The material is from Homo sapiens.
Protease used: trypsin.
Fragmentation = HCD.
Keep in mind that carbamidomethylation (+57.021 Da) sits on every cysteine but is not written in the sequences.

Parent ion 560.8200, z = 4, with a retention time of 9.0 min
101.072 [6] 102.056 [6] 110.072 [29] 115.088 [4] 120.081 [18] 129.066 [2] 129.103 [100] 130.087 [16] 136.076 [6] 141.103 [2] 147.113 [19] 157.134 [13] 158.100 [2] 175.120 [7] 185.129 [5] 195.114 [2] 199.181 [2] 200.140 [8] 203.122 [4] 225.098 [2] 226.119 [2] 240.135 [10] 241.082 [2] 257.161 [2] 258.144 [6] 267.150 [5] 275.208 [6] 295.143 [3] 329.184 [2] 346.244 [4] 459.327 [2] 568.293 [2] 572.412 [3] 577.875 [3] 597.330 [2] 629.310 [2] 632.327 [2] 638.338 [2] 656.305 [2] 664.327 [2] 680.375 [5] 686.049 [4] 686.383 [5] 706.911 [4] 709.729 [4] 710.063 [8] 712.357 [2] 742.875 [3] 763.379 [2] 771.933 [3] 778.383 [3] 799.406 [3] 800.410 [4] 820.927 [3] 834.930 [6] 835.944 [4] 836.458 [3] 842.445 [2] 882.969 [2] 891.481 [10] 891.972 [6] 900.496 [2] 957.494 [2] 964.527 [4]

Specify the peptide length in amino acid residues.
It has 19 residues.

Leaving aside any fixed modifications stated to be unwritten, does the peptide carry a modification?
Nope.

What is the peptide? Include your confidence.
LAKEKEEEEVRQQALLAKK [0.99]

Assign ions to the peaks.
ion	m/z
imm. Q	101.072
imm. E	102.056
y1-18	129.103
y1-17	130.087
y1	147.113
a2	157.134
b2	185.129
y2	275.208
internal AKE	329.184
y3	346.244
y4	459.327
y5	572.412
y10^2	577.875
y17^3	686.049
y17^3 M+1	686.383
y12^2	706.911
y18^3	709.729
y18^3 M+1	710.063
b13^2	799.406
b14^2	834.930
y14^2	835.944
b15-17^2	882.969
b15^2	891.481
b8	957.494
y16^2	964.527

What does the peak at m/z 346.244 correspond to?
What appears at m/z 346.244 is y3, namely the last 3 residues (AKK), charge 1+.